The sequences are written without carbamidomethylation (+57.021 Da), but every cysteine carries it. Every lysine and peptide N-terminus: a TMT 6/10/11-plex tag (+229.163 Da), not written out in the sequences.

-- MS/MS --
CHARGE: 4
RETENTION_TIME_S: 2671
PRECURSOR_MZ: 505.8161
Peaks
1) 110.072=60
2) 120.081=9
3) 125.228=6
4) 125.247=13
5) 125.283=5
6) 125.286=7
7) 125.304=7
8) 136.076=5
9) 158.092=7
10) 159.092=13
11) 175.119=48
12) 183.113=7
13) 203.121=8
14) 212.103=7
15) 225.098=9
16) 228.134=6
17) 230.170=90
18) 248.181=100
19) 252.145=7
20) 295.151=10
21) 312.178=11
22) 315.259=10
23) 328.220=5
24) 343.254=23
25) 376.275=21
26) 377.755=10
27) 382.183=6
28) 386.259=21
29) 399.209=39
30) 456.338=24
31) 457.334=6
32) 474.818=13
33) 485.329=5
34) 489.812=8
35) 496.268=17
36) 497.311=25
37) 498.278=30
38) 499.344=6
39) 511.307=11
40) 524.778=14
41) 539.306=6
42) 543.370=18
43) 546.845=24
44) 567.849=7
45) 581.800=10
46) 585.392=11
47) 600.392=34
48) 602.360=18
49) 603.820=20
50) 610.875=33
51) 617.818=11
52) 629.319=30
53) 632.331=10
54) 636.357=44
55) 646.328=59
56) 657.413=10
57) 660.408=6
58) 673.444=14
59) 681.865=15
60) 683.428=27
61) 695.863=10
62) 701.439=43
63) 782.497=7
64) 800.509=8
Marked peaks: {"175.119": "y1", "312.178": "y2", "539.306": "y4", "636.357": "y5", "497.311": "y6++", "546.845": "y7++", "610.875": "y8++", "660.408": "y9++", "343.254": "b1", "456.338": "b2", "543.370": "b3", "600.392": "b4", "701.439": "b5", "800.509": "b6", "158.092": "y1-NH3", "295.151": "y2-NH3", "602.360": "y8-NH3++", "683.428": "b5-H2O", "782.497": "b6-H2O", "315.259": "a1", "673.444": "a5", "212.103": "internal PN", "228.134": "internal VQ", "457.334": "internal VK", "585.392": "internal QVK", "110.072": "H immonium", "230.170": "tag ion"}
Peptide matches:
1. ILSGTVQVKPNIHR - 99%
Monoisotopic mass: 2019.2359 Da; Precursor error: -0.3 ppm; Observed mass: 2019.235 Da; Order not fixed by the main ion series: N11-I12

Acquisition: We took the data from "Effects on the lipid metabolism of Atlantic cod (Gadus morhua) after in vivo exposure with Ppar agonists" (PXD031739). Derived from Gadus morhua. Protease used: trypsin. MS instrument: Q Exactive | fragmentation: HCD.